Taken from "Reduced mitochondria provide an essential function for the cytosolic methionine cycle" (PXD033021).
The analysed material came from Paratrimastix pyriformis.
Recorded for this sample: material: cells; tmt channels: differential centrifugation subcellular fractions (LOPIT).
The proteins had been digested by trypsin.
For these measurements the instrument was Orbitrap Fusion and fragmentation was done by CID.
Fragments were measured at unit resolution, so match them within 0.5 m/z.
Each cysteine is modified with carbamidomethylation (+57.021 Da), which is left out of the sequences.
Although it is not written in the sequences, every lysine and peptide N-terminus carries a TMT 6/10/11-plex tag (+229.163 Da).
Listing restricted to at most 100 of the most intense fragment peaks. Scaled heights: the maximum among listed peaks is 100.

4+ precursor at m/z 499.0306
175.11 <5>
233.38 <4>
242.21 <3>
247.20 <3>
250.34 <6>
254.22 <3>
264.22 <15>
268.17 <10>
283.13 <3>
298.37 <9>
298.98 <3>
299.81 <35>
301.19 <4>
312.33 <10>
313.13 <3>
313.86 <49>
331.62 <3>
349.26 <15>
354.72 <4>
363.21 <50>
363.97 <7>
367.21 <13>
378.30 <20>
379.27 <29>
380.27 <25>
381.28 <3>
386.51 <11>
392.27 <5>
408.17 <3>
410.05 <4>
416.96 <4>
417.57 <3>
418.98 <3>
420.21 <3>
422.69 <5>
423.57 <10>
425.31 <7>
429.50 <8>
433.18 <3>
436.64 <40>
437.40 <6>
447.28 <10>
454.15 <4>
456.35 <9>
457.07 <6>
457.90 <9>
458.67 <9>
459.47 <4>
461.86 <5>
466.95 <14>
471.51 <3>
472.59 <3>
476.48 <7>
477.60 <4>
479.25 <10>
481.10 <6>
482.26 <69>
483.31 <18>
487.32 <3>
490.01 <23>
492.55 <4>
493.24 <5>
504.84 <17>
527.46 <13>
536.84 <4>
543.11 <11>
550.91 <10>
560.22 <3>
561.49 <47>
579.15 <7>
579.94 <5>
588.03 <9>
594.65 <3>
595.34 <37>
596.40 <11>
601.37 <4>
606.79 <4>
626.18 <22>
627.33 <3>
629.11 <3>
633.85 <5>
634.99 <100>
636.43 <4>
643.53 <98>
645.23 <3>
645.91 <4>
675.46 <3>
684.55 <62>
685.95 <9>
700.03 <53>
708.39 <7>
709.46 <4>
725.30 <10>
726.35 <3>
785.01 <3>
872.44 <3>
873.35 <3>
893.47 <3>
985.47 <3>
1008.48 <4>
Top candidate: HCVVFLN[Deamidated]GQILGIHR
How sure: 99%
Chemical formula: C87[13C]4H146N25[15N]O22S | Theoretical neutral mass: 1992.0930 Da | Error: +0.1 ppm | Share of listed intensity explained: 61% | From protein: DNA-directed RNA polymerase subunit beta (PAPYR_2188, A0ABQ8USS4) | Location: 524-538 | Observed mass: 1992.093 Da | Order not shown by the fragments: G8-Q9, I13-H14
Labelled peaks:
mz,ion
175.11,y1
425.31,y3
482.26,y4
595.34,y5
298.37,y5^2+
708.39,y6
893.47,y8
447.28,y8^2+
1008.48,y9
504.84,y9^2+
561.49,y10^2+
634.99,y11^2+
423.57,y11^3+
684.55,y12^2+
543.11,y14^3+
367.21,b1
264.22,b2^2+
313.86,b3^2+
725.30,b4
363.21,b4^2+
872.44,b5
436.64,b5^2+
985.47,b6
550.91,b7^2+
643.53,b9^2+
700.03,b10^2+
408.17,y3-NH3
483.31,y4 isotope
596.40,y5 isotope
709.46,y6 isotope
726.35,b4 isotope